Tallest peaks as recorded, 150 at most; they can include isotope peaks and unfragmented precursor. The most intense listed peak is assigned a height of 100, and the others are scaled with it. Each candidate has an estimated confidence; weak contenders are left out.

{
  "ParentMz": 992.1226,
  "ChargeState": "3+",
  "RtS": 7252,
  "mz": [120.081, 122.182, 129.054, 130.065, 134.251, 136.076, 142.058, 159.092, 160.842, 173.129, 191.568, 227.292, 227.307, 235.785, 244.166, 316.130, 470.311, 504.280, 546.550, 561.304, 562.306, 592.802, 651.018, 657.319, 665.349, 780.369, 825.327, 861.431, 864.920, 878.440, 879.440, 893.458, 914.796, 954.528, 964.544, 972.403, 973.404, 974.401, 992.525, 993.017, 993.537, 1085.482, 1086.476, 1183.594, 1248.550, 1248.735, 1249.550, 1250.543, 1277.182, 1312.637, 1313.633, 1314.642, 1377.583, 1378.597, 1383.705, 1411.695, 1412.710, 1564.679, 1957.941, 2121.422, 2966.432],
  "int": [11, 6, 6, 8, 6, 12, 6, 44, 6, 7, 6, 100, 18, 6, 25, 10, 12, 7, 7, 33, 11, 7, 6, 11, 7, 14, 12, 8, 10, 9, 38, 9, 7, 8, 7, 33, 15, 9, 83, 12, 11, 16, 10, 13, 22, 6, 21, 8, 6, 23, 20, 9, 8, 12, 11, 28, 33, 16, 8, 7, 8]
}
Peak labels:
244.166 → y2 +PK
504.280 → y4 +PY
561.304 → y5 +G
825.327 → y7 +C[Methylthio]D
972.403 → y8 +F
1085.482 → y9 +L
1248.550 → y10 +Y
1377.583 → y11 +E
470.311 → b4
954.528 → b8
1183.594 → b10 +ND
1312.637 → b11 +E
1411.695 → b12 +V
173.129 → a2
1383.705 → a12
316.130 → internal WE
120.081 → Imm-F
136.076 → Imm-Y
159.092 → Imm-W
562.306 → y5 isotope
973.404 → y8 isotope
974.401 → y8 2nd isotope
1249.550 → y10 isotope
1250.543 → y10 2nd isotope
1313.633 → b11 isotope
1314.642 → b11 2nd isotope
1378.597 → y11 isotope
1412.710 → b12 isotope
First choice: SLIRPQQMNDEVWEYLFC[Methylthio]DGPYPK
Confidence in the match: firm, 99%
Runners-up: nothing close
Mods: methylthio (MMTS) blocking on C18 | Molecular formula: C134H196N32O39S3 | Calculated monoisotopic mass: 2973.3500 Da | Precursor mass error: -1.3 ppm | Intensity explained: 50% | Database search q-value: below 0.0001 | Observed mass: 2973.346 Da | Stretches of unproven order: S1-R4, P5-M8, N9-D10, C18-D19, P21-Y22, P23-K24

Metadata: Sample source (organism): Arabidopsis thaliana. The digestion used trypsin. The measurements used Orbitrap Exploris 480 as the mass spectrometer and HCD for fragmentation.